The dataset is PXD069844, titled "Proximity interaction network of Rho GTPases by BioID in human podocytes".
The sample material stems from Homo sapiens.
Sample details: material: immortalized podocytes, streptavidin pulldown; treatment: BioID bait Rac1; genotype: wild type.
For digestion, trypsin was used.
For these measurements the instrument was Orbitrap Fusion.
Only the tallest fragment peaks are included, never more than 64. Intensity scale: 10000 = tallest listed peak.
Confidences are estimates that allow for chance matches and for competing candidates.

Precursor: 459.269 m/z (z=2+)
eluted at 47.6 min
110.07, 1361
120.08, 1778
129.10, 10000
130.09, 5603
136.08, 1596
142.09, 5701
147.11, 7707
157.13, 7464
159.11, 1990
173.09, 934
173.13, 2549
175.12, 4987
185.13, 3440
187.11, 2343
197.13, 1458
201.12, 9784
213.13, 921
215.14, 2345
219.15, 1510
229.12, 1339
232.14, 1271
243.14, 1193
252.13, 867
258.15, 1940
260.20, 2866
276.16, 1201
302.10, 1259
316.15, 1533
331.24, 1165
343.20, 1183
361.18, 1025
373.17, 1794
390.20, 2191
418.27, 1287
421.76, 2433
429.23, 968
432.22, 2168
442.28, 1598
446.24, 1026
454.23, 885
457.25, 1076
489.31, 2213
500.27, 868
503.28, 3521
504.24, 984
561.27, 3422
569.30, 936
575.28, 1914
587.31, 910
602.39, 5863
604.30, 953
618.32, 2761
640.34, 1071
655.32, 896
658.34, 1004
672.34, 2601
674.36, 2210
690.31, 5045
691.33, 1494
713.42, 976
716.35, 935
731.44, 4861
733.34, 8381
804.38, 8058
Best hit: K[Carboxymethyl]ELASALK (0.75)
Observed mass: 916.523 Da
Peaks accounted for: 147.11 [y1], 260.20 [y2], 331.24 [y3], 418.27 [y4], 489.31 [y5], 602.39 [y6], 731.44 [y7], 316.15 [b2], 429.23 [b3], 500.27 [b4], 587.31 [b5], 658.34 [b6], 129.10 [y1-H2O], 130.09 [y1-NH3], 201.12 [y4-NH3 2+], 713.42 [y7-H2O], 569.30 [b5-H2O], 640.34 [b6-H2O], 159.11 [a1], 343.20 [int(LASA)]